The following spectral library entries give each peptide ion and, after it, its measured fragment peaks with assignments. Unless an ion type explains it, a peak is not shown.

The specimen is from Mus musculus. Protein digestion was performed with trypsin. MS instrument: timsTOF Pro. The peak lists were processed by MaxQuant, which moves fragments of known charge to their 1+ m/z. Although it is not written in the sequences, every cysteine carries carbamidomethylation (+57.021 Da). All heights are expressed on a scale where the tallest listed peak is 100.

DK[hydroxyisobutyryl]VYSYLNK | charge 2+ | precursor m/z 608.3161
- 330.165;21 b2
- 429.232;19 b3
- 624.333;24 y5
- 787.395;100 y6
- 886.466;85 y7
- 1100.594;10 y8
Confidence: 0.90